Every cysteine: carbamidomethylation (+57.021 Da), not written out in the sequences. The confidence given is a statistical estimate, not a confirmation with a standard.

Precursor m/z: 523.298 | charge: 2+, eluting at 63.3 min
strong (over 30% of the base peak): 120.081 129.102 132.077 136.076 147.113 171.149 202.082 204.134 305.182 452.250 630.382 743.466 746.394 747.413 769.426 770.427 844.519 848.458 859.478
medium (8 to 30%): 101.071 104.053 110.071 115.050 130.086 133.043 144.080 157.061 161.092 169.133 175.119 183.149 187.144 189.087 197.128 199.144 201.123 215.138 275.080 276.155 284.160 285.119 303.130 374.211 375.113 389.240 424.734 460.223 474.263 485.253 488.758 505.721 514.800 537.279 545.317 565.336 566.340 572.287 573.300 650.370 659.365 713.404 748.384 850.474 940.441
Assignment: SNTLGALLEK
Confidence: almost certain, 99%
Bond coverage: 6 of 9
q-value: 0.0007
Assigned peaks: y1 +K (147.113) | y2 +E (276.155) | y3 +L (389.240) | y6 +GAL (630.382) | y7 +L (743.466) | y8 +T (844.519) | b2 +SN (202.082) | b3 +T (303.130) | y1-H2O (129.102) | y1-NH3 (130.086) | b3-H2O (285.119)
Probable co-eluting peptide: NCGFIFTGK [z=2] - y2 (204.134) | b2 (275.080) | y3 (305.182) | y4 (452.250) | y5 (565.336) | y7 (769.426)

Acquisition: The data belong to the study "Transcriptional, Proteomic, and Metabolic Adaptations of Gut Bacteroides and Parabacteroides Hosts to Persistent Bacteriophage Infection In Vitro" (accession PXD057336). Protease for the digest: trypsin. These are HCD spectra acquired on Orbitrap Exploris 480.